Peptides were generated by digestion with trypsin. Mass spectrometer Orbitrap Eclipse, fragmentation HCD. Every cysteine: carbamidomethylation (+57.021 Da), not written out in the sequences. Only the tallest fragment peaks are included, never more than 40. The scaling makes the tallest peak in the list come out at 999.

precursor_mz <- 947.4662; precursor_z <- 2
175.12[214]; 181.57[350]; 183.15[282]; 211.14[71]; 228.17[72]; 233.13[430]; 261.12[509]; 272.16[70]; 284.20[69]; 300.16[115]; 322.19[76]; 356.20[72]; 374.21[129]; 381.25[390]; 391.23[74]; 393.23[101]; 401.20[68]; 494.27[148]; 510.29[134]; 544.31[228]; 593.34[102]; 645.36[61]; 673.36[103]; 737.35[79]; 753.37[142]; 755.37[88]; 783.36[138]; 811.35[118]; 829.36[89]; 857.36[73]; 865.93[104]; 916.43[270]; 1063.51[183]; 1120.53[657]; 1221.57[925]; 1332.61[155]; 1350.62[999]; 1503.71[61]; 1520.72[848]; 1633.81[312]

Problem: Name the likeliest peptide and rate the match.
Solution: YPIK(ac)ETGFYCVTAFR
Est. probability: 0.99

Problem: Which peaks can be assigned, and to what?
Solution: y1 at 175.12, y2 at 322.19, y3 at 393.23, y4 at 494.27, y5 at 593.34, y6 at 753.37, y7 at 916.43, y8 at 1063.51, y9 at 1120.53, y10 at 1221.57, y11 at 1350.62, y12 at 1520.72, y13 at 1633.81, y14 2+ at 865.93, b2 at 261.12, b3 at 374.21, b4 at 544.31, b5 at 673.36, y11-H2O at 1332.61, b3-H2O at 356.20, a2 at 233.13, a5 at 645.36, internal PI-CO at 183.15, internal PI at 211.14, internal VTA at 272.16, internal IK(ac) at 284.20, internal K(ac)E at 300.16, internal PIK(ac) at 381.25, internal K(ac)ET at 401.20, internal PIK(ac)E at 510.29

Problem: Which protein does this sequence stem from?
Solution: Membrane protein PTM1 (PTM1, P32857), residues 154 to 168.

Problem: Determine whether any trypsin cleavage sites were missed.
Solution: It has none.

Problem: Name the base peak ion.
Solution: The identity of the m/z 1350.62 peak is y11: the last 11 residues (ETGFYCVTAFR), charge 1+.

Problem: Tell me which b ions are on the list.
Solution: b2, b3, b4 and b5.